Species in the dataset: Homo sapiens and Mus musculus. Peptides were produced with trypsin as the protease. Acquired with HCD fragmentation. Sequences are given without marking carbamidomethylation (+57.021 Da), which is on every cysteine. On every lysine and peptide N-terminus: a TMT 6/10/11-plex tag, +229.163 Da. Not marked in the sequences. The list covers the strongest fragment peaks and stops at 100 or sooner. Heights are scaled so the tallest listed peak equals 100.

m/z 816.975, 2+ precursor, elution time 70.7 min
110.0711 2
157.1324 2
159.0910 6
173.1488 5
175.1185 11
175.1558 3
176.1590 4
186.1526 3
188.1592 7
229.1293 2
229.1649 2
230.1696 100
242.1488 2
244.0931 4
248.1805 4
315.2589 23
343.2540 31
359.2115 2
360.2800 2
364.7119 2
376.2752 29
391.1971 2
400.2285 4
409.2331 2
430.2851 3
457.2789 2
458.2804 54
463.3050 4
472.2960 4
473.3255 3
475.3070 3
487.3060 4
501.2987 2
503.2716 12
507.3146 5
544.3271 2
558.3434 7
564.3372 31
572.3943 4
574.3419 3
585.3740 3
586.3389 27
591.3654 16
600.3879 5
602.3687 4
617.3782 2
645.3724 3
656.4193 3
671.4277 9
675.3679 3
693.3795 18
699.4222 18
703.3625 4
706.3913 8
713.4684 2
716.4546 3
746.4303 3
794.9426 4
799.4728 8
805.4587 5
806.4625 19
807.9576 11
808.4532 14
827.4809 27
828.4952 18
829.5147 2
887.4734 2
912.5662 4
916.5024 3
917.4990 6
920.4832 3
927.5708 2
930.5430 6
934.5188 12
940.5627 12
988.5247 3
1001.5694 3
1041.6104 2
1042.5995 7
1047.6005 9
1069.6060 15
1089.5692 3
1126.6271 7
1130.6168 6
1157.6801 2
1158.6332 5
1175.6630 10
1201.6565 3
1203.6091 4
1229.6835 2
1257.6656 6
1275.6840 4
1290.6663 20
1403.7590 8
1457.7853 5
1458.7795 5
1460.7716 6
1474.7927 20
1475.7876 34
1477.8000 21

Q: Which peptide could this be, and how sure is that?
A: {"LDQLQLEGMK": "near certain"}

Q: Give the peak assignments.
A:
376.2752: y1
507.3146: y2
564.3372: y3
693.3795: y4
806.4625: y5
934.5188: y6
1047.6005: y7
1175.6630: y8
343.2540: b1
458.2804: b2
586.3389: b3
699.4222: b4
827.4809: b5
940.5627: b6
1069.6060: b7
1126.6271: b8
1257.6656: b9
675.3679: y4-H2O
916.5024: y6-H2O
917.4990: y6-NH3
1158.6332: y8-NH3
315.2589: a1
430.2851: a2
558.3434: a3
671.4277: a4
912.5662: a6
1041.6104: a7
808.4532: precursor-NH3++
242.1488: internal-QL
244.0931: internal-DQ
230.1696: cleaved tag

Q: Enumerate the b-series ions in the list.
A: b1, b2, b3, b4, b5, b6, b7, b8 and b9.

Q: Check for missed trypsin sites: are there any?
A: No missed cleavages.

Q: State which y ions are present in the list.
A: y1, y2, y3, y4, y5, y6, y7 and y8.